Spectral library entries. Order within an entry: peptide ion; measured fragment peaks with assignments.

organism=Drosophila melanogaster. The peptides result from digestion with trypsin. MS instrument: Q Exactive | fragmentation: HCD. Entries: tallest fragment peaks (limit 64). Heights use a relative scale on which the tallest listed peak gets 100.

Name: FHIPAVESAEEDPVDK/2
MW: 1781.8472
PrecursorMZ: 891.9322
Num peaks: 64
101.0713 2
110.0715 10 imm. H
120.0810 4 imm. F
126.0552 5
129.1021 4 y1-H2O
130.0861 2 y1-NH3
136.0757 4
138.0551 7
143.0814 5
147.1126 5 y1
159.0913 3
166.0612 7
168.0661 4
169.0974 4 PA internal
169.1335 3
173.1283 3
175.1188 5
201.1229 3
204.0868 6
211.1193 5
212.1185 3
223.1554 3 HI-CO internal
229.1289 3
251.1505 3 HI internal
253.1177 6
257.1399 8 a2
262.1398 6 y2
268.1093 12
268.1646 3 PAV internal
285.1343 100 b2
312.1546 4 DPV internal
321.1560 2
339.1664 11
371.2046 3
380.2096 4 b3-H2O
397.2090 5 PAVE internal
398.2184 59 b3
438.2725 5
452.1407 4
458.2613 18 y4
499.2487 3
507.2681 3
521.2330 10
523.2104 3
537.1974 7
573.2847 3 y5
679.2704 3
684.3161 3 y6-H2O
693.3229 3 y13 2+
702.3307 3 y6
813.3639 3 y7-H2O
831.3708 2 y7
902.4077 3 y8
927.4479 3
928.3843 14
989.4336 3 y9
1026.5260 3
1104.5476 6
1118.4827 3 y10
1217.5479 2 y11
1232.5972 3
1288.5812 3 y12
1385.6415 33 y13
1498.7174 4 y14
Probability correct: 99%

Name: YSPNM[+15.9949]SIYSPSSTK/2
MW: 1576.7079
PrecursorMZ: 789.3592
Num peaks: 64
101.0712 13
110.0714 13
115.0866 7
120.0814 11
120.0906 8
120.1219 8
125.0712 9
126.0549 19
128.0706 8
129.1023 25 y1-H2O
130.0862 13 y1-NH3
136.0755 26 imm. Y
138.0548 35
143.0813 56
147.1128 28 y1
155.0816 18
161.0918 11
168.0652 21
173.1283 29
175.1189 42
185.0917 7
186.0761 8
187.1187 8
199.1803 14
201.1233 17
204.0863 20
212.1027 23
227.1750 31
248.1608 9 y2
253.1180 57
267.1451 8
271.1289 12
275.1707 7
285.1555 26
292.1648 8
297.1552 8
303.1661 22
310.1759 38
315.1662 13
340.2597 15
359.1375 12
370.1728 21
395.1925 11
423.2619 21
446.1681 7
480.3795 8
519.2767 29 y5
536.3422 7
606.3061 21 y6
649.4275 100
664.3157 17 y12 2+
664.8090 14
673.3865 31
675.3772 8
693.3923 9
708.3621 11
709.3615 11
769.3703 34 y7
882.4492 8 y8
969.4843 21 y9
970.4752 8
1052.5303 8
1230.5487 9 y11
1360.5885 7
Probability correct: 99%

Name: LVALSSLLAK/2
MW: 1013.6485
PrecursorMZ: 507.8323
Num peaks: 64
101.0712 4
102.0553 4
110.0715 16
120.0809 18
129.1022 17 y1-H2O
130.0653 4
130.0863 8 y1-NH3
132.0809 7
136.0756 13
143.0816 7
143.1180 3 VA-CO internal
147.0470 3
147.1127 15 y1
157.1331 7 AL-CO internal
159.0914 17
159.1113 3
170.0599 18
171.1125 3 VA internal
173.1286 5
175.1185 5
183.1124 3
185.1302 6 AL internal
185.1646 100 a2
186.1283 3
187.0861 3
200.1393 6 y2-H2O
201.1232 8 y2-NH3
213.1594 42 b2
218.1497 10 y2
228.1341 5
234.1449 5
241.1337 4
253.1180 3
258.1615 5
267.1089 3
270.1443 6 LSS-H2O internal
272.1613 3 ALS internal
284.1963 12 b3
288.1552 4 LSS internal
301.1292 3
314.2068 3 y3-NH3
315.2034 3
331.2334 12 y3
335.1914 4
341.1819 6
359.1924 4 ALSS internal
383.2280 3
401.2406 4 LSSL internal
426.2703 3
436.2542 3
444.2821 5
454.2651 12
472.2770 11
480.7585 7
482.2612 5
531.3497 4 y5
543.3138 3
567.3506 3
585.3593 5
618.3818 20 y6
731.4669 12 y7
802.5024 54 y8
823.4536 4
901.5700 6 y9
Probability correct: 99%